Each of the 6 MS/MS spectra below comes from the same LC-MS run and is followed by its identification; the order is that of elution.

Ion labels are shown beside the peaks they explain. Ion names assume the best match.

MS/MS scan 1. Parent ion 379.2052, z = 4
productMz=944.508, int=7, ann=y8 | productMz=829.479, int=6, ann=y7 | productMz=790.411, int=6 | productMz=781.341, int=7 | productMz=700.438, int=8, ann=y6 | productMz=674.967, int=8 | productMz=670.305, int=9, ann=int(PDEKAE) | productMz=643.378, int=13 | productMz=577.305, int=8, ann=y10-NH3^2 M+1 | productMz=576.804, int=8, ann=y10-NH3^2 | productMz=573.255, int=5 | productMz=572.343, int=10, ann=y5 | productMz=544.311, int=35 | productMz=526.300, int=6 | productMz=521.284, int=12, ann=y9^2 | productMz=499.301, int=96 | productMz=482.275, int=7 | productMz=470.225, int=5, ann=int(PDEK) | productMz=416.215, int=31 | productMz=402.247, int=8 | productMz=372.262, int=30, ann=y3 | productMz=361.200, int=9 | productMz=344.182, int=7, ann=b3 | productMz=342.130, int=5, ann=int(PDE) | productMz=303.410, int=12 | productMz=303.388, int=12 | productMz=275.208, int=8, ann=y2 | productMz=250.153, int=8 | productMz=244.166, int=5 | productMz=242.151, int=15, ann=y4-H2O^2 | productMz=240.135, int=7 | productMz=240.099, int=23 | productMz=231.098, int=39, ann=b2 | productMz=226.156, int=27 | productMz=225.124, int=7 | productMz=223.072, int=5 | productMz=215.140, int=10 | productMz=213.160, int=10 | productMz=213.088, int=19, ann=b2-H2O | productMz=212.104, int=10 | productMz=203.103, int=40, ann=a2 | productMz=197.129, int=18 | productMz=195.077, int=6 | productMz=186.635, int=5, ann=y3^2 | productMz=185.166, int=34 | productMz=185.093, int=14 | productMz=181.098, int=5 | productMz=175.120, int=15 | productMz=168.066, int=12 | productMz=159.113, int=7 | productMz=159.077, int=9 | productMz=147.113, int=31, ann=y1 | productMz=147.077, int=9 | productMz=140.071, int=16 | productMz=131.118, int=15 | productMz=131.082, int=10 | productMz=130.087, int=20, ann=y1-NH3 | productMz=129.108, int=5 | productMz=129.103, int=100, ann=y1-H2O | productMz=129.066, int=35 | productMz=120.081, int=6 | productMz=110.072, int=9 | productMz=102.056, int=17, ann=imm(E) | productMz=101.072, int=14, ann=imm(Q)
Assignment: TEIQPDEKAEPKK at M+1, 0.99
Modified residues: none
Protein's organism: Drosophila melanogaster

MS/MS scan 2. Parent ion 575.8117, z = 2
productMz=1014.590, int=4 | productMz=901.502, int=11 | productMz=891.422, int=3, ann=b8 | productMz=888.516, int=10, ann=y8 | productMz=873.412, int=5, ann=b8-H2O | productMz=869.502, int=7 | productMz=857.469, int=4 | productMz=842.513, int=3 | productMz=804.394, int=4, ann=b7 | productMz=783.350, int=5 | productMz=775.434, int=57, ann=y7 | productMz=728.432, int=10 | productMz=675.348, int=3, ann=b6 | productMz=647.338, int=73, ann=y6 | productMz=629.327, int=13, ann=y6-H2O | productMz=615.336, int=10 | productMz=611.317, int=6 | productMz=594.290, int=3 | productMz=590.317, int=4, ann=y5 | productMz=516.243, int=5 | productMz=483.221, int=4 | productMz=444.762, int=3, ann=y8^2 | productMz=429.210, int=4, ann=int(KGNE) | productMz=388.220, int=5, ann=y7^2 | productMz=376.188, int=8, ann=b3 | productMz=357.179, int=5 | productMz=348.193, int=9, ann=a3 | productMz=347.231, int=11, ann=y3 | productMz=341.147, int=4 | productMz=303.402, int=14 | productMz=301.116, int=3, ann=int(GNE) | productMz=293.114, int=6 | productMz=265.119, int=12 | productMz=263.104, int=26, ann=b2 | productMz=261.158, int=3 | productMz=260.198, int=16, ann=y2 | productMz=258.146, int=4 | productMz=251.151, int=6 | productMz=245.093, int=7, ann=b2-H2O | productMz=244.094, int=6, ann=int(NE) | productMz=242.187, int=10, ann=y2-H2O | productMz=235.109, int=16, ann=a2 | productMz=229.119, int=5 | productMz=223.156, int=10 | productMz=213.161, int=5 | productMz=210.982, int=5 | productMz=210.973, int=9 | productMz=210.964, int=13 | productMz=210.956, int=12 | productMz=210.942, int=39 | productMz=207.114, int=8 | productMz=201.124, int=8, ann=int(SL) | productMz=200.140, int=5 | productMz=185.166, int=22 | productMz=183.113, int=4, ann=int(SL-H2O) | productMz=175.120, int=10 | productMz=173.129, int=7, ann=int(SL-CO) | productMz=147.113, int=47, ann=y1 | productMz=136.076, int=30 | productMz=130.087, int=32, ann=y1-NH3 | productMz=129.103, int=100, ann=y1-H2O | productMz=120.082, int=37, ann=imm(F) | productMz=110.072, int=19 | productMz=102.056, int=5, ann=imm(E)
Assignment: [Formyl]-SFLKGNESLK, 0.85; other, 0.15
Modified residues: formylation on the N-terminus

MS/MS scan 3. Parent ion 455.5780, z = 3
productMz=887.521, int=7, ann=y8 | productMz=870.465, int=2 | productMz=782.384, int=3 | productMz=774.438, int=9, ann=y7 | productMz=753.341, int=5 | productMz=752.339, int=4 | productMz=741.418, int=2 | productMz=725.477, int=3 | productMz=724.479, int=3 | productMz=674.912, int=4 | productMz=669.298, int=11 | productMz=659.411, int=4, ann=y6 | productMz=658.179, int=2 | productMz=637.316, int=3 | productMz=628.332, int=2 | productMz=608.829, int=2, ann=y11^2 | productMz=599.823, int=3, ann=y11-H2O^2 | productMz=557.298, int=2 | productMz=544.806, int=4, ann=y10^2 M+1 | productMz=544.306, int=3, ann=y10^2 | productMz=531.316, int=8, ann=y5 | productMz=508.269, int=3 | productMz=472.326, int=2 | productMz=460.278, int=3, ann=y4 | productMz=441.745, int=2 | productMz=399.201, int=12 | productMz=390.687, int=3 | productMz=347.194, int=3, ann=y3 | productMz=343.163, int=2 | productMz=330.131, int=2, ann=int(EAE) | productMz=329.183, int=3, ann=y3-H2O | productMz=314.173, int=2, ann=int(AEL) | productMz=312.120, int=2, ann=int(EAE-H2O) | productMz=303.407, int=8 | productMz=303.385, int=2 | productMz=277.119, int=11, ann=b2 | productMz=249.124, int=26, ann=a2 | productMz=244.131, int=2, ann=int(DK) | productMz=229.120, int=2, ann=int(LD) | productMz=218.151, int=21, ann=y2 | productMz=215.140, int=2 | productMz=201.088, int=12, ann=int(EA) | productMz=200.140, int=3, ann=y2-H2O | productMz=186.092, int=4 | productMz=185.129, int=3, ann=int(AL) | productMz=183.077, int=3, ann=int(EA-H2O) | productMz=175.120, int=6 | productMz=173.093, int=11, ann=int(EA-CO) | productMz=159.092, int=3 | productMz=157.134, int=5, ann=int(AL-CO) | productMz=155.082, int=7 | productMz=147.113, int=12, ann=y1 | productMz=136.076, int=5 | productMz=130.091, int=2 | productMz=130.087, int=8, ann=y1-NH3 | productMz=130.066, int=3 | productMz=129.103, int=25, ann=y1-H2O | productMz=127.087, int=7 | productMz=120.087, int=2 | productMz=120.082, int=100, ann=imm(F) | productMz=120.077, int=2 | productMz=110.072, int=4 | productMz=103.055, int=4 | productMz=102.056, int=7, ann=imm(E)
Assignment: FEAELDKALEAK at M+1, 0.99
Modified residues: none
Protein's organism: Drosophila melanogaster

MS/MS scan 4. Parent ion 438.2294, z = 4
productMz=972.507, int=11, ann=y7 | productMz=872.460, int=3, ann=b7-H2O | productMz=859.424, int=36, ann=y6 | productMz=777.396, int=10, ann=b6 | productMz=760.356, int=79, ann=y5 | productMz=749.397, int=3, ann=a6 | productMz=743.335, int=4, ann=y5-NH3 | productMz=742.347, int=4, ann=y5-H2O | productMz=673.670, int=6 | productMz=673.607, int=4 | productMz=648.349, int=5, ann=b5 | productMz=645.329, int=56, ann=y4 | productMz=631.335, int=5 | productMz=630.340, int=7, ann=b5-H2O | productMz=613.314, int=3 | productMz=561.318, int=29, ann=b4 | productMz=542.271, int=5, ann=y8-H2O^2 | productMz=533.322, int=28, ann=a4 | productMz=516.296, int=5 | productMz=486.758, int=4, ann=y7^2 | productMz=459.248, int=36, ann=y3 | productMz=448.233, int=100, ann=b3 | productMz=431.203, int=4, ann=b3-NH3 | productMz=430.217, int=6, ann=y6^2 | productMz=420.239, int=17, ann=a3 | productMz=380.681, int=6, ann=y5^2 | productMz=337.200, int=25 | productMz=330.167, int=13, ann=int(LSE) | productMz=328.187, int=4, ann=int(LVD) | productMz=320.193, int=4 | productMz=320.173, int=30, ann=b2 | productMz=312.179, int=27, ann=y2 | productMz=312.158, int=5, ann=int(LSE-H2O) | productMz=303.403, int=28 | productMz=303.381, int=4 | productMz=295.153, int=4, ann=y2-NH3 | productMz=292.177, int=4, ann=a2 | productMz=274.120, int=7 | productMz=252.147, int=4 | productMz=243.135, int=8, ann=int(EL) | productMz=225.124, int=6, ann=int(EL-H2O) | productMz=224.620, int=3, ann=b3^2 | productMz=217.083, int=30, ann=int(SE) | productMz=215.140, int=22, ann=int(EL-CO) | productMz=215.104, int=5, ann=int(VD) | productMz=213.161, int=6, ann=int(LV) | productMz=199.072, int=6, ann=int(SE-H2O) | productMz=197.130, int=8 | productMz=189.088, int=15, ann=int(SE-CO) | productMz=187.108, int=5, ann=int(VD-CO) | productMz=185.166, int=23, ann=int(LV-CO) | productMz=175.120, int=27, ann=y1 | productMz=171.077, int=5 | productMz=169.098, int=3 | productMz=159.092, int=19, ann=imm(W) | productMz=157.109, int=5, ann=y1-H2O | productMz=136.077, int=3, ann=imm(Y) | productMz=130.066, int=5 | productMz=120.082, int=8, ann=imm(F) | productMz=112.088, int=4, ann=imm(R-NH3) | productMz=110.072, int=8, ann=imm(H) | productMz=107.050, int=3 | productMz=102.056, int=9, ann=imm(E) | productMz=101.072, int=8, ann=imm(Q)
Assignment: RYQLSELVDWFHR at M+1, 0.99
Modified residues: none

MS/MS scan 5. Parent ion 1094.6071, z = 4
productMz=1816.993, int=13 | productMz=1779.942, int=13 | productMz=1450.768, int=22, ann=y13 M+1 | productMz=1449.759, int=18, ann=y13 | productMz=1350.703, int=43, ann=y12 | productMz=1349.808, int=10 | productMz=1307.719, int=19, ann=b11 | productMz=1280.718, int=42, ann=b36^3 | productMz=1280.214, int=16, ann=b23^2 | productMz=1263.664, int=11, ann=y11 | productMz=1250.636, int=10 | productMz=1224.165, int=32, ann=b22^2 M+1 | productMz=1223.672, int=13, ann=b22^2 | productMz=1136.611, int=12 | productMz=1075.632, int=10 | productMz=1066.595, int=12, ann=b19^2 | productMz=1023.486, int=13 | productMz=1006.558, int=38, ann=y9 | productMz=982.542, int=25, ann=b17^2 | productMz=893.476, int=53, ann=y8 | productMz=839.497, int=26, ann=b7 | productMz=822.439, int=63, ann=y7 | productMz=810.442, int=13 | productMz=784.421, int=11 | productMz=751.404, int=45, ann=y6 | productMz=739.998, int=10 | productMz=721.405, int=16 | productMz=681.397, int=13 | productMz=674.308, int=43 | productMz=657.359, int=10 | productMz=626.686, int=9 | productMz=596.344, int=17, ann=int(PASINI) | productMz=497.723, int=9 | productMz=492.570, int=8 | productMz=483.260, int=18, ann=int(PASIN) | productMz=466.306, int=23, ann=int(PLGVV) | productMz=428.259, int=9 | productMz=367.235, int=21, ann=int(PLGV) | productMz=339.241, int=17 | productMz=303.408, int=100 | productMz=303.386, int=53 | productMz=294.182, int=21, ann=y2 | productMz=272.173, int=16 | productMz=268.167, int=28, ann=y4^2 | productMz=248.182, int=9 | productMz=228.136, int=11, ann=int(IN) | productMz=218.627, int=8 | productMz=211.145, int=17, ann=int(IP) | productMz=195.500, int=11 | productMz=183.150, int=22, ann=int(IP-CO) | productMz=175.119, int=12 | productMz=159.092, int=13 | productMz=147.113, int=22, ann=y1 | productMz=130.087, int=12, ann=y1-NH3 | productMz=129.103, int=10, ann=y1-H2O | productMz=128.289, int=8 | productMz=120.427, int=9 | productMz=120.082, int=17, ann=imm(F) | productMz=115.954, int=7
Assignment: LLIDVREPEELKETGQIPASINIPLGVVSQELAASEQLFK at M+1, 0.85; other, 0.15
Modified residues: none
Protein's organism: Drosophila melanogaster

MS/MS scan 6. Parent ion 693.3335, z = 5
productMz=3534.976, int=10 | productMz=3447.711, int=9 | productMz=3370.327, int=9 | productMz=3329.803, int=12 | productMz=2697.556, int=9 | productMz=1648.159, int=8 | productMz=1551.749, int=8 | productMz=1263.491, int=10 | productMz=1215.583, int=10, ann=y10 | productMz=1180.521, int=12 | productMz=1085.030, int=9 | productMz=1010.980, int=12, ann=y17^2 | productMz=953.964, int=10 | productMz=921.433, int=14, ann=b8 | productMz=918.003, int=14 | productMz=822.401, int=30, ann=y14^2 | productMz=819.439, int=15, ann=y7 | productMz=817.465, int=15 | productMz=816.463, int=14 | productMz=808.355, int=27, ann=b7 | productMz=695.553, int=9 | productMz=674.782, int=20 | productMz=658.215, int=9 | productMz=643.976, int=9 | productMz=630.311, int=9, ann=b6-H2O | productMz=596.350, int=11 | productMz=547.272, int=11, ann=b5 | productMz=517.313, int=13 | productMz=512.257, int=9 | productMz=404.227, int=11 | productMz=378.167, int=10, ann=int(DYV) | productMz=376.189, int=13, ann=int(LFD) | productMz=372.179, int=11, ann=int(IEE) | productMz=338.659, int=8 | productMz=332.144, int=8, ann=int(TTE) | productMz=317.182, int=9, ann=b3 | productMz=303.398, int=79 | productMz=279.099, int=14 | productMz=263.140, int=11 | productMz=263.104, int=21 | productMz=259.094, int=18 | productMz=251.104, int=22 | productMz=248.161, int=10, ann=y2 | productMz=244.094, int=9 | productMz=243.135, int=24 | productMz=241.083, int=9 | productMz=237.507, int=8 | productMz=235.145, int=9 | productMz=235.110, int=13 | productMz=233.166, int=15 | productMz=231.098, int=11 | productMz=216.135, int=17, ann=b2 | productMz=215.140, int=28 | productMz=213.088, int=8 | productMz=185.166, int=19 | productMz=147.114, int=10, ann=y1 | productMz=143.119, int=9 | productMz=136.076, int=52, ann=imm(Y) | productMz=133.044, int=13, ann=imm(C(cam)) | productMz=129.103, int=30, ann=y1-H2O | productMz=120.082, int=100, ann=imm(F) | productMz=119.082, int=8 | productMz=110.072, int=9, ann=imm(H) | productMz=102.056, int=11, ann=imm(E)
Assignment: SKTTETC[Carbamidomethyl]IEELFDYVAELDHC[Carbamidomethyl]VSHSLFTK at M+3, 0.90
Modified residues: carbamidomethylation on C7 and carbamidomethylation on C21

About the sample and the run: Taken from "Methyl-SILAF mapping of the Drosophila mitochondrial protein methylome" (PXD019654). The sample was obtained from Drosophila melanogaster. Protease for the digest: trypsin. These are HCD spectra.